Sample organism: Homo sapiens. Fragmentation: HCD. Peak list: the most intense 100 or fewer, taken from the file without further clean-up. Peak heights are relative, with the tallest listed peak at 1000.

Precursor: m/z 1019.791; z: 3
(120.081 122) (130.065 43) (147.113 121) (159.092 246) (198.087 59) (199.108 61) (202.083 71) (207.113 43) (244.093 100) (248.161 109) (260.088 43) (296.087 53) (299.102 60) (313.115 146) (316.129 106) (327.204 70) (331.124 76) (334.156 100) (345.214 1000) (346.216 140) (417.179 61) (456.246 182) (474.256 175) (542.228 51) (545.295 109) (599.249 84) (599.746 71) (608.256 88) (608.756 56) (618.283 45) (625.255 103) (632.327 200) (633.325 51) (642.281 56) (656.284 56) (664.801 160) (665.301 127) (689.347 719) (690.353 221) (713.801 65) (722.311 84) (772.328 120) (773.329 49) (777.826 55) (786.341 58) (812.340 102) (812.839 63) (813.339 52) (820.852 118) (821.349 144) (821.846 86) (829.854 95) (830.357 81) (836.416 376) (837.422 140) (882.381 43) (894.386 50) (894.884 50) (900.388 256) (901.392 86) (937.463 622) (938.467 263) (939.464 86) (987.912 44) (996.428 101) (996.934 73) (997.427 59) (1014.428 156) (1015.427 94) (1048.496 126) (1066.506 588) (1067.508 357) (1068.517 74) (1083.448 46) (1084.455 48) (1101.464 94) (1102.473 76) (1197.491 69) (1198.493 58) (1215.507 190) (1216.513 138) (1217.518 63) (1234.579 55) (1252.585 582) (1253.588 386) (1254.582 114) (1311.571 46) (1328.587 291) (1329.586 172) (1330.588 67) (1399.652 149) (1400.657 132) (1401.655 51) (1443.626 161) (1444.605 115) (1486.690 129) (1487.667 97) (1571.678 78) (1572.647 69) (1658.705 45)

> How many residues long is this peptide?
The peptide has 27 residues.

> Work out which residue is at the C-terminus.
Lysine (K).

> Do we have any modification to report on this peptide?
Yes. Modification list: deamidation on N1.

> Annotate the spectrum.
y1 +K = 147.113; y2 +T = 248.161; y3 +P = 345.214; y4 +E = 474.256; y5 +A = 545.295; y6 +S = 632.327; y7 +G = 689.347; y8 +F = 836.416; y9 +T = 937.463; y10 +E = 1066.506; y11 +W = 1252.585; y12 +F = 1399.652; y13 +S = 1486.690; b3 +N(deam)SG = 260.088; b6 +LDH = 625.255; b7 +F = 772.328; b8 +Q = 900.388; b9 +N = 1014.428; b10 +S = 1101.464; b11 +N = 1215.507; b11²⁺ = 608.256; b12 +I = 1328.587; b12²⁺ = 664.801; b13 +D = 1443.626; b13²⁺ = 722.311; b14 +Q = 1571.678; b14²⁺ = 786.341; b15 +S = 1658.705; b15²⁺ = 829.854; b17²⁺ +FW = 996.428; y3-H2O = 327.204; y4-H2O = 456.246; y10-H2O = 1048.496; y11-H2O = 1234.579; y11-NH3²⁺ = 618.283; b8-H2O = 882.381; b10-H2O = 1083.448; b10-H2O²⁺ = 542.228; b11-H2O = 1197.491; b11-H2O²⁺ = 599.249; b12-NH3 = 1311.571; b12-NH3²⁺ = 656.284; b13-NH3²⁺ = 713.801; b14-NH3²⁺ = 777.826; b15-H2O²⁺ = 820.852; b15-NH3²⁺ = 821.349; b16-H2O²⁺ = 894.386; b17-NH3²⁺ = 987.912; int. PT = 199.108; int. NS = 202.083; int. DQ = 244.093; int. DQS-H2O = 313.115; int. WE = 316.129; int. DQS = 331.124; int. FW = 334.156; int. WET = 417.179; Imm-F = 120.081; Imm-W = 159.092; y3 iso1 = 346.216; b11-H2O²⁺ iso1 = 599.746; b11²⁺ iso1 = 608.756; y6 iso1 = 633.325; b12²⁺ iso1 = 665.301; y7 iso1 = 690.353; b7 iso1 = 773.329; b15-NH3²⁺ iso1 = 821.846; b15²⁺ iso1 = 830.357; y8 iso1 = 837.422; b16-H2O²⁺ iso1 = 894.884; b8 iso1 = 901.392; y9 iso1 = 938.467; y9 iso2 = 939.464; b17²⁺ iso1 = 996.934; b17²⁺ iso2 = 997.427; b9 iso1 = 1015.427; y10 iso1 = 1067.508; y10 iso2 = 1068.517; b10-H2O iso1 = 1084.455; b10 iso1 = 1102.473; b11-H2O iso1 = 1198.493; b11 iso1 = 1216.513; b11 iso2 = 1217.518; y11 iso1 = 1253.588; y11 iso2 = 1254.582; b12 iso1 = 1329.586; b12 iso2 = 1330.588; y12 iso1 = 1400.657; y12 iso2 = 1401.655

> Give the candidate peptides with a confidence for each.
N(deam)SGLDHFQNSNIDQSFWETFGSAEPTK
Certainty: 99%

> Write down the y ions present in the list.
y1, y2, y3, y4, y5, y6, y7, y8, y9, y10, y11, y12 and y13.